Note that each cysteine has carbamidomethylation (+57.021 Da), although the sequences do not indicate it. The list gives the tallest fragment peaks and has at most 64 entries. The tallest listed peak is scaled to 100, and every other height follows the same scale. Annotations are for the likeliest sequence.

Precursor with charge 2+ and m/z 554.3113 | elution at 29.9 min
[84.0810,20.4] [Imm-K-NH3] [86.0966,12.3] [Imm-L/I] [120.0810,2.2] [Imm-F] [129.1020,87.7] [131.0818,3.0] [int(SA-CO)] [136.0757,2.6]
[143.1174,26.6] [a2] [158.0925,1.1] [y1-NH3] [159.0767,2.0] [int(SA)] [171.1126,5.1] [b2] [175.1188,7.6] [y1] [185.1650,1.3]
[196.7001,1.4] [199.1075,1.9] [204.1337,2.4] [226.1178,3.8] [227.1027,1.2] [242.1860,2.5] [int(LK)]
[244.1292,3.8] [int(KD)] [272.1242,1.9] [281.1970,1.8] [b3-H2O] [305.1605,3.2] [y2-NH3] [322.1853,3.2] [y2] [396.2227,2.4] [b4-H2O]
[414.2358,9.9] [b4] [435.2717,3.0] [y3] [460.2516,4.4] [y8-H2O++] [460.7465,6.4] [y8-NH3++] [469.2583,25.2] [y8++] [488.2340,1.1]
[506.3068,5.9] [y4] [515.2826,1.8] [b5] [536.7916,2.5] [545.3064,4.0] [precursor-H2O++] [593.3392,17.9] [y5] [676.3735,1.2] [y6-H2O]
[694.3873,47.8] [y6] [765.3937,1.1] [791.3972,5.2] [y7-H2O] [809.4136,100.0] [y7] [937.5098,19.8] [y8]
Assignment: GLKDTSALFR
Match probability: 99%
PTMs: none
Formula: C49H82N14O15
Share of listed intensity explained: 76%
Backbone bonds with an ion: 8 of 9
Protein match: Deoxyhypusine hydroxylase (LIA1, A0A8S9A426)
Protein positions: 219-228
Observed mass: 1106.608 Da

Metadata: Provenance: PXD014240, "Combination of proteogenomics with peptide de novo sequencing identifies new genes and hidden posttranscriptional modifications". The biological material was derived from Sordaria macrospora. The digesting enzyme was trypsin.